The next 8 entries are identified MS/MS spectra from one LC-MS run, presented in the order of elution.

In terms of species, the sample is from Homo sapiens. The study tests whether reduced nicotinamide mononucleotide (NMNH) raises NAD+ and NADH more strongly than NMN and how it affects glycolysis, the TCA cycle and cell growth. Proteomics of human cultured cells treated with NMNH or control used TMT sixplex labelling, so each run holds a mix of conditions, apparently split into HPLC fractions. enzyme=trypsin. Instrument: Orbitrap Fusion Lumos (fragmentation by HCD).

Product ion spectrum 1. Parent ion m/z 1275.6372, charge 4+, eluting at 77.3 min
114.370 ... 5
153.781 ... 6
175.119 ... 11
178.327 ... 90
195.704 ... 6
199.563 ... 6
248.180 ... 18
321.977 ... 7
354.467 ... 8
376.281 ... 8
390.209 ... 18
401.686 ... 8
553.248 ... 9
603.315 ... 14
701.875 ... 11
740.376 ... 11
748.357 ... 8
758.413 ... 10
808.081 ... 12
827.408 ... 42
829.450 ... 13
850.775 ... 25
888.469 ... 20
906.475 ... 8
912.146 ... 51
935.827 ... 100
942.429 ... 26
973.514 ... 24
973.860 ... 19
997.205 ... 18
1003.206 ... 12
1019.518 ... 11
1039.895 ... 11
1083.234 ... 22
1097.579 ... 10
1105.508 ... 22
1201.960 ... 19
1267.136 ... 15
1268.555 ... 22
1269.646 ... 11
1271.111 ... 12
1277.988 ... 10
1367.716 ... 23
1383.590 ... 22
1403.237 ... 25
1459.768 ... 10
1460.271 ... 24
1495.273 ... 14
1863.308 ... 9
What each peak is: y1 +R at 175.119, y3 +NT at 390.209, y5 +NV at 603.315, y6 +H at 740.376, y7 +S at 827.408, y8 +D at 942.429, y9 +Y at 1105.508, y9^2 at 553.248, y10 +Y at 1268.555, y11 +D at 1383.590, b8^2 at 701.875, b9^2 +L at 758.413, b11^2 +AA at 829.450, b14^2 +HQD at 1019.518, b15^2 +R at 1097.579, b17^3 +VE at 808.081, b18^3 +Q at 850.775, b19^3 +I at 888.469, b20^2 +A at 1367.716, b20^3 at 912.146, b21^2 +A at 1403.237, b21^3 at 935.827, b22^2 +I at 1459.768, b22^3 at 973.514, b23^2 +A at 1495.273, b23^3 at 997.205, b24^3 +Q at 1039.895, b18-NH3^2 at 1267.136, precursor-NH3^4 at 1271.111, b22^2 M+1 at 1460.271
Suggested sequence: (tmt)-K(tmt)HEAFESDLAAHQDRVEQIAAIAQELNELDYYDSHNVNTR via the M+1 peak 98%
Share of listed intensity explained: 69%; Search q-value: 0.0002; Species: Homo sapiens; Order not shown by the fragments: K1-D8, H12-D14, V16-E17, E25-L29, N36-V37, N38-T39

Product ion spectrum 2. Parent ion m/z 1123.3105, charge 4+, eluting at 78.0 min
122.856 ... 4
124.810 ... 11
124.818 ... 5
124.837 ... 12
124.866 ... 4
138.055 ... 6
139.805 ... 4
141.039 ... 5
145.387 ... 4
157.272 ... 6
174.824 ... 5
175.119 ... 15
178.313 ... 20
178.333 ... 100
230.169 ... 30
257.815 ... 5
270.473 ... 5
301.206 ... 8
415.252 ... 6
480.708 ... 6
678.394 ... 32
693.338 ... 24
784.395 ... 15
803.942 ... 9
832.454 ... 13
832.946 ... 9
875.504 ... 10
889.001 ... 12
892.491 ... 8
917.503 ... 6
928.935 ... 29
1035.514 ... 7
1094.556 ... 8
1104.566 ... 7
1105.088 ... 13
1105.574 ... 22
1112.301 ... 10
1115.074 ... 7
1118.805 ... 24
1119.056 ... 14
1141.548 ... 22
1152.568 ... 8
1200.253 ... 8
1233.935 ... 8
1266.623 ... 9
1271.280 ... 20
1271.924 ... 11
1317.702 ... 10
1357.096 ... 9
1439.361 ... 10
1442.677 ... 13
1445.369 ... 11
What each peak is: y1 +R at 175.119, y5 at 678.394, y7 +VD at 892.491, y9 +SD at 1094.556, y13^2 at 784.395, y15^2 +C(cam)E at 928.935, b1 +(tmt)-A at 301.206, b2 +N at 415.252, b4 +YD at 693.338, b10^2 at 803.942, b11^2 +G at 832.454, b12^2 +I at 889.001, b13^2 +G at 917.503, b16^2 +MNE at 1104.566, whole tag at 230.169
Suggested sequence: (tmt)-ANYDVLESQK(tmt)GIGMNEPLVDC(cam)EGYPRSDVDLYQVR via the M+2 peak 90%
Share of listed intensity explained: 32%; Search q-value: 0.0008; Species: Homo sapiens; Order not shown by the fragments: Y3-D4, V5-K10, M14-E16, P17-D20, C21-E22, G23-R26, S27-D28, V29-D30, L31-V34

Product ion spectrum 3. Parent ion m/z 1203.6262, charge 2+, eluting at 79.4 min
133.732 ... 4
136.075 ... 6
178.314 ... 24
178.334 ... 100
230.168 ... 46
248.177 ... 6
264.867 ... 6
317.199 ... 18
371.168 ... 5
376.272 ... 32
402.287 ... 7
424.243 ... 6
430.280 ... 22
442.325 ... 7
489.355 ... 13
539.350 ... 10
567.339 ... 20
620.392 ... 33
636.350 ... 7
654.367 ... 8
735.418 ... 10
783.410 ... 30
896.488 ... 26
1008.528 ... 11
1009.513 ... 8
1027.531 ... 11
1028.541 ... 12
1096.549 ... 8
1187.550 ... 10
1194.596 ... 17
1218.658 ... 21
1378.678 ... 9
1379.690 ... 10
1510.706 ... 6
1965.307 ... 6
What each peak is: y1 +K(tmt) at 376.272, y2 +L at 489.355, y3 +M at 620.392, y4 +D at 735.418, y6 +C(cam)L at 1008.528, y8 +PI at 1218.658, b1 +(tmt)-S at 317.199, b2 +L at 430.280, b3 +H at 567.339, b4 +S at 654.367, b5 +E at 783.410, b6 +L at 896.488, b7 +M at 1027.531, b8 +C(cam) at 1187.550, b7-H2O at 1009.513, b10-H2O at 1379.690, a2 at 402.287, precursor-NH3^2 at 1194.596, int C(cam)PI at 371.168, whole tag at 230.168, b7 M+1 at 1028.541
Suggested sequence: (tmt)-SLHSELMC(cam)PIC(cam)LDMLK(tmt) via the M+1 peak 99%
Share of listed intensity explained: 64%; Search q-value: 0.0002; Order not shown by the fragments: P9-I10, C11-L12

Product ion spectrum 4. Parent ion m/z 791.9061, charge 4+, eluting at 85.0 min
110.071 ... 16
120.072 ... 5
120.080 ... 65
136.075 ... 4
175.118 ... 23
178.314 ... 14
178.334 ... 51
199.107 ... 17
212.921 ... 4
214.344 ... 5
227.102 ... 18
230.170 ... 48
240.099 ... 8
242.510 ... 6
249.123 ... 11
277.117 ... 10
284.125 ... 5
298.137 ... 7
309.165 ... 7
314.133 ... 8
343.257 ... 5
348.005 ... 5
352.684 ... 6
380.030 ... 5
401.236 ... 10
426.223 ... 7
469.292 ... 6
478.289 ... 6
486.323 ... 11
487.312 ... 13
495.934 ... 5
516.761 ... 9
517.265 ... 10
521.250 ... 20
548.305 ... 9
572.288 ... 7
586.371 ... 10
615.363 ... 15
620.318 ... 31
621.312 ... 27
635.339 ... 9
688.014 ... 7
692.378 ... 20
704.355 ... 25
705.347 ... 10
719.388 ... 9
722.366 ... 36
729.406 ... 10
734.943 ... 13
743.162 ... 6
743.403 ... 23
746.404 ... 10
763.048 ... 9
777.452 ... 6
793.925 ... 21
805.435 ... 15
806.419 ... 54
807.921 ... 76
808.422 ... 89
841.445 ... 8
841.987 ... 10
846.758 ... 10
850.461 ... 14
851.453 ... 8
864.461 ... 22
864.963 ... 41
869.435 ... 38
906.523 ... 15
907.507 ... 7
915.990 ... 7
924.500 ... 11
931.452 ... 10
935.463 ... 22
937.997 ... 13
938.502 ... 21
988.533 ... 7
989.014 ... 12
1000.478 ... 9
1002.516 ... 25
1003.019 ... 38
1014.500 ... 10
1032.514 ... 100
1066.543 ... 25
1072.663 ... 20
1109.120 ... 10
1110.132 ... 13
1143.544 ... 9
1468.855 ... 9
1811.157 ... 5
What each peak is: y1 +R at 175.118, y4 +NTM at 521.250, y5 +V at 620.318, y6 +V at 719.388, y7 +S at 806.419, y8 +E at 935.463, y9 +P at 1032.514, y9^2 at 516.761, b2 +(tmt)-GN at 401.236, b3 +F at 548.305, b4 +S at 635.339, b5 +S at 722.366, b6 +F at 869.435, b7 +M at 1000.478, b9^2 +QK(tmt) at 743.403, b10^2 +E at 807.921, b11^2 +I at 864.461, b12^2 +F at 937.997, b13^2 +E at 1002.516, b14^2 +Q at 1066.543, y9-H2O at 1014.500, y10-NH3 at 1143.544, b5-H2O at 704.355, b5-NH3 at 705.347, a6 at 841.445, int PE-CO at 199.107, int PE at 227.102, int FE-CO at 249.123, int FE at 277.117, int PES at 314.133, int QK(tmt) at 486.323, int QK(tmt)E at 615.363, int MQK(tmt)E at 746.404, F immonium at 120.080, whole tag at 230.170, y9^2 M+1 at 517.265, b10^2 M+1 at 808.422, b11^2 M+1 at 864.963, b12^2 M+1 at 938.502, b13^2 M+1 at 1003.019
Suggested sequence: (tmt)-GNFSSFMQK(tmt)EIFEQPESVVNTMR via the M+1 peak 99%
Share of listed intensity explained: 67%; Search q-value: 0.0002; Species: Homo sapiens; Order not shown by the fragments: G1-N2, Q8-K9, N20-M22

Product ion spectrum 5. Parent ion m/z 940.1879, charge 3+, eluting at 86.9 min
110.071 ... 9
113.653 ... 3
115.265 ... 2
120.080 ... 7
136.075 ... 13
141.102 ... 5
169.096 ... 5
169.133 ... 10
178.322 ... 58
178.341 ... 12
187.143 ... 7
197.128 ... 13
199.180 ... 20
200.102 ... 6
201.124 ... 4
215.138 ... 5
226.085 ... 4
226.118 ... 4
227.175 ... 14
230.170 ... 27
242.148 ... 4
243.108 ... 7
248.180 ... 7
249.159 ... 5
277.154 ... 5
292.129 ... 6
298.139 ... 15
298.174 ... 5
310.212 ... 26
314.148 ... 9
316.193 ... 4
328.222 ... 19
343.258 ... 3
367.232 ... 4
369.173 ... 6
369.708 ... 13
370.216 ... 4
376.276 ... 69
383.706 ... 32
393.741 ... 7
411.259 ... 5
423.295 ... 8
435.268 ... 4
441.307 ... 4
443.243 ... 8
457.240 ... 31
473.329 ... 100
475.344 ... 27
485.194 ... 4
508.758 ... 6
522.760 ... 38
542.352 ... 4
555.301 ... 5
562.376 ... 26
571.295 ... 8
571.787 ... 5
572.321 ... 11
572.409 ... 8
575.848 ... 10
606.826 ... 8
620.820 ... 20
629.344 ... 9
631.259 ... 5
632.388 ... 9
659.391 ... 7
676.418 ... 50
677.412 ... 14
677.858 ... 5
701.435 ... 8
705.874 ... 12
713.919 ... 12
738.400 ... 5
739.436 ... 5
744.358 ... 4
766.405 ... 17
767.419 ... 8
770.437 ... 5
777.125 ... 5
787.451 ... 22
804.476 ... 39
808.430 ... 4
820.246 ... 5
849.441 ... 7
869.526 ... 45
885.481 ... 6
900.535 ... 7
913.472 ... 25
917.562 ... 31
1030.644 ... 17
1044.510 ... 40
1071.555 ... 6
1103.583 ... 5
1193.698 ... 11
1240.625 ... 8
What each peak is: y1 +K(tmt) at 376.276, y2 +V at 475.344, y3 +S at 562.376, y4 +N at 676.418, y5 +Q at 804.476, y6 +L at 917.562, y7 +L at 1030.644, y8 +Y at 1193.698, b2 +II at 227.175, b3 +T at 328.222, b4 +I at 441.307, b5 +T at 542.352, y4-NH3 at 659.391, y5-NH3 at 787.451, y5-H2O^2 at 393.741, y6-NH3 at 900.535, b3-H2O at 310.212, b4-H2O at 423.295, a2 at 199.180, Y immonium at 136.075, whole tag at 230.170
Suggested sequence: IITITGTQDQIQNAQYLLQNSVK(tmt) 99%
Share of listed intensity explained: 35%; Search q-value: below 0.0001; Species: Homo sapiens; Order not shown by the fragments: G6-Q15

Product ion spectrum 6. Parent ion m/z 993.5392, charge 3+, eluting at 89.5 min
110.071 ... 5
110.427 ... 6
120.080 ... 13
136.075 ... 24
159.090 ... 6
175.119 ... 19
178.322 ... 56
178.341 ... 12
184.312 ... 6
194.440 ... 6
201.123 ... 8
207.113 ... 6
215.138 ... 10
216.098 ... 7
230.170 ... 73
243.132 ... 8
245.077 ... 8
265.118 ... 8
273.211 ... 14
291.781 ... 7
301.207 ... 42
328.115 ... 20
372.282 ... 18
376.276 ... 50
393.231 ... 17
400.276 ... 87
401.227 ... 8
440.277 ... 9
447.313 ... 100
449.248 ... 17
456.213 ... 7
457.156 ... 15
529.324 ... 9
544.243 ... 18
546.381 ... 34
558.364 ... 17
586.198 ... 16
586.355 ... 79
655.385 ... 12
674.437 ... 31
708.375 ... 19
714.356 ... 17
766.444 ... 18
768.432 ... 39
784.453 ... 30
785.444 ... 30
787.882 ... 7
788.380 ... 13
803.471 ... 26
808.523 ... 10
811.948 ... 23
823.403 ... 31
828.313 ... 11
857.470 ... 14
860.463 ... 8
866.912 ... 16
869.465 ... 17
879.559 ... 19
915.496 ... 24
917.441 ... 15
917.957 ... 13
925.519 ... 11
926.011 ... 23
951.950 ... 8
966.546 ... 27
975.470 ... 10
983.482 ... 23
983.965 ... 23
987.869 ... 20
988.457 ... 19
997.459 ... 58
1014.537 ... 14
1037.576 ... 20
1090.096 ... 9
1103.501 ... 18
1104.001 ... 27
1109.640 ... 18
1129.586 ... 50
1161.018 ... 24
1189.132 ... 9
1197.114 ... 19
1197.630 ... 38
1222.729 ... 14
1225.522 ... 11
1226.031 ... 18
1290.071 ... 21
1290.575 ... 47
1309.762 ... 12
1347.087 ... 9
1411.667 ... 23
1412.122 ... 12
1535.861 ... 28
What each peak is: y1 +R at 175.119, y4 +YK(tmt)L at 808.523, y5 +A at 879.559, y5^2 at 440.277, y7 +TE at 1109.640, y8 +L at 1222.729, y9 +S at 1309.762, y9^2 at 655.385, y11 +PE at 1535.861, y11^2 at 768.432, y12^2 +S at 811.948, y14^2 +IN at 925.519, y19^2 at 1197.114, b1 +(tmt)-A at 301.207, b2 +V at 400.276, b3 +W at 586.355, b5 +PT at 784.453, b6 +M at 915.496, b8 +VD at 1129.586, y13-NH3^2 at 860.463, b5-H2O at 766.444, a1 at 273.211, a2 at 372.282, a3 at 558.364, precursor-NH3^3 at 987.869, int PTMVD at 544.243, Y immonium at 136.075, W immonium at 159.090, whole tag at 230.170
Suggested sequence: (tmt)-AVWPTMVDINSPESLTEAYK(tmt)LR 99%
Share of listed intensity explained: 39%; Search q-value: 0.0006; Species: Homo sapiens; Order not shown by the fragments: P4-T5, V7-D8, I9-N10, P12-E13, T16-E17, Y19-L21

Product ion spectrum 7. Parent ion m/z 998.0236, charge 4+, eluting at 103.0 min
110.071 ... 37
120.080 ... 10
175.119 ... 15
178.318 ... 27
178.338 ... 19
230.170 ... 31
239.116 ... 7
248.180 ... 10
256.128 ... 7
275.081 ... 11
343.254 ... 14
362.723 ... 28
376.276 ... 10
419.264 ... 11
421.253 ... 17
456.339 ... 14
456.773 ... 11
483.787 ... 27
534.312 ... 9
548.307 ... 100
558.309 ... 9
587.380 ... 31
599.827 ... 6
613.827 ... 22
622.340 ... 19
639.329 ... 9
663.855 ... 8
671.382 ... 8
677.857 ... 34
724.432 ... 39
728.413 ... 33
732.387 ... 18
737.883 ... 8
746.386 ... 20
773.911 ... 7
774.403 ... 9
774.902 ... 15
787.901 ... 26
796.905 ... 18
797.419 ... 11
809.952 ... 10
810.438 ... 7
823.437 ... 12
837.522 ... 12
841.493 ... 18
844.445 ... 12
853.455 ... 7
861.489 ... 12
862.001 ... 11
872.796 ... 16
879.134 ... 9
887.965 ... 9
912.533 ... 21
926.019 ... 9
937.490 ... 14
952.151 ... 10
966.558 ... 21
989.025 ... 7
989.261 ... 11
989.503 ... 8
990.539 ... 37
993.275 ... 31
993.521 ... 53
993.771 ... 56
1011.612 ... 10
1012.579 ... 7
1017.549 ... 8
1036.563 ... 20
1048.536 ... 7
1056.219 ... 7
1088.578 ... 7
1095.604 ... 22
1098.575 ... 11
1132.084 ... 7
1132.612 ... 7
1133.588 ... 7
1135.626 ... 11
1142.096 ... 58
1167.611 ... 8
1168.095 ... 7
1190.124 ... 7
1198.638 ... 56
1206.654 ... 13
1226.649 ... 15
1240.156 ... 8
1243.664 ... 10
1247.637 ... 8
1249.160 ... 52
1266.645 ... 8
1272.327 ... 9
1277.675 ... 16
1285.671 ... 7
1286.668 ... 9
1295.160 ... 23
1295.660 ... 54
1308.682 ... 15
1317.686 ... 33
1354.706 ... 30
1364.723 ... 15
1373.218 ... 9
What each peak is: y1 +R at 175.119, y5 at 639.329, y7 +AI at 823.437, y8 +N at 937.490, y9 +V at 1036.563, y10 +V at 1135.626, y11 +A at 1206.654, y13 +SA at 1364.723, y14^2 +K(tmt) at 861.489, y15^2 +E at 926.019, y16^2 +E at 990.539, y18^2 +TD at 1098.575, y19^2 +S at 1142.096, y20^2 +I at 1198.638, y21^2 +T at 1249.160, y22^2 +H at 1317.686, b1 +(tmt)-L at 343.254, b2 +L at 456.339, b3 +M at 587.380, b4 +H at 724.432, b4^2 at 362.723, b5 +L at 837.522, b5^2 at 419.264, b6 +E at 966.558, b6^2 at 483.787, b7 +E at 1095.604, b7^2 at 548.307, b8 +M at 1226.649, b8^2 at 613.827, b9 +Q at 1354.706, b9^2 at 677.857, b10^2 +H at 746.386, b11^2 +T at 796.905, b12^2 +I at 853.455, y19-NH3^2 at 1133.588, y20-NH3^2 at 1190.124, y21-H2O^2 at 1240.156, y22-H2O^2 at 1308.682, y23-NH3^2 at 1373.218, b10-NH3^2 at 737.883, b11-H2O^2 at 787.901, b12-H2O^2 at 844.445, b13-H2O^2 at 887.965, precursor-H2O^4 at 993.275, precursor-NH3^4 at 993.521, int HT at 239.116, H immonium at 110.071, whole tag at 230.170, precursor-NH3^4 M+1 at 993.771
Suggested sequence: (tmt)-LLMHLEEMQHTISTDEEK(tmt)SAAVVNAIGLYMR via the M+1 peak 99%
Share of listed intensity explained: 65%; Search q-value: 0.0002; Species: Homo sapiens; Order not shown by the fragments: T14-D15, S19-A20, A25-I26, G27-M30

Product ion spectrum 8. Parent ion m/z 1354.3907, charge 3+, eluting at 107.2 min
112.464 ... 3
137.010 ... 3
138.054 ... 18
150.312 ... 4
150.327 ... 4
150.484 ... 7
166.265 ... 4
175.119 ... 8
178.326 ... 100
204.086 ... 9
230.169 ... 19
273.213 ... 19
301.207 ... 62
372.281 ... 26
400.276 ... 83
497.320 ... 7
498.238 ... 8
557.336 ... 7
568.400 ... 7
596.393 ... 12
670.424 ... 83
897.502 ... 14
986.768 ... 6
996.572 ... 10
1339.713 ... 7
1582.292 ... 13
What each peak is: y1 +R at 175.119, y5 at 557.336, y6 +L at 670.424, b1 +(tmt)-A at 301.207, b2 +V at 400.276, b4 +PV at 596.393, b6 +WD at 897.502, b7 +V at 996.572, a1 at 273.213, a2 at 372.281, a4 at 568.400, int PVWD at 498.238, whole tag at 230.169
Suggested sequence: (tmt)-AVPVWDVLASGYVSGAAREELLAEFGSGTLDLPALTR via the M+1 peak 90%
Share of listed intensity explained: 66%; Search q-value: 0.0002; Species: Homo sapiens; Order not shown by the fragments: P3-V4, W5-D6, L8-D31, P33-T36